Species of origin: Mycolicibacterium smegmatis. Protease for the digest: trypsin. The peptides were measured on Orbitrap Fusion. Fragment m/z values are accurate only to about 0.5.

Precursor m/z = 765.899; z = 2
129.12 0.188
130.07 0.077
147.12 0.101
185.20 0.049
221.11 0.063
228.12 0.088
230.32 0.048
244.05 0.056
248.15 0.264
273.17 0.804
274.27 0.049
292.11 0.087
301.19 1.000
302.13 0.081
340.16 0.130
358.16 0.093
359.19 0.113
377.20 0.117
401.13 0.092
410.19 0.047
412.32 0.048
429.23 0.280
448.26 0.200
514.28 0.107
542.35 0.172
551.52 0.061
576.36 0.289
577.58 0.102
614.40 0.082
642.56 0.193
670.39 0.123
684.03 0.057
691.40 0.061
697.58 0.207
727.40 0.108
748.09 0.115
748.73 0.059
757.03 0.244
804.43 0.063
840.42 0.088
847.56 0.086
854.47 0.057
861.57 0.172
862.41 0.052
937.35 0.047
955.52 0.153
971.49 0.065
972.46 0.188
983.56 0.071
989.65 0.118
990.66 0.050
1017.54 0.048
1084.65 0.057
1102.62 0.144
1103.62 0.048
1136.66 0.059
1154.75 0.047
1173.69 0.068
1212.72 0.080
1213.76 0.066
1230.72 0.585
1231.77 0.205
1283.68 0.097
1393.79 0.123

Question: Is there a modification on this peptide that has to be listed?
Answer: No, nothing to report.

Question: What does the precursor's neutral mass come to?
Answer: Result 1529.783 Da; calc: (m/z − 1.00728) × 2.

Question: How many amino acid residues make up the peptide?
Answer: The peptide is 14 residues long.

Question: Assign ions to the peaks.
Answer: 147.12 is y1, 248.15 is y2, 377.20 is y3, 448.26 is y4, 576.36 is y5, 691.40 is y6, 804.43 is y7, 861.57 is y8, 989.65 is y9, 1102.62 is y10, 1173.69 is y11, 1230.72 is y12, 1393.79 is y13, 697.58 is y13^2, 301.19 is b2, 358.16 is b3, 429.23 is b4, 542.35 is b5, 670.39 is b6, 727.40 is b7, 840.42 is b8, 955.52 is b9, 1154.75 is b11, 1283.68 is b12, 129.12 is y1-H2O, 230.32 is y2-H2O, 359.19 is y3-H2O, 971.49 is y9-H2O, 972.46 is y9-NH3, 1084.65 is y10-H2O, 1212.72 is y12-H2O, 340.16 is b3-H2O, 937.35 is b9-H2O, 1136.66 is b11-H2O, 273.17 is a2, 514.28 is a5, 757.03 is parent-H2O^2, 862.41 is y8 isotope, 990.66 is y9 isotope, 1103.62 is y10 isotope, 1231.77 is y12 isotope

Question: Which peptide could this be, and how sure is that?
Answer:
1. HYGALQGLDKAETK (very high, 99%)

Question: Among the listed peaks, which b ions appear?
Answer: b2, b3, b4, b5, b6, b7, b8, b9, b11 and b12.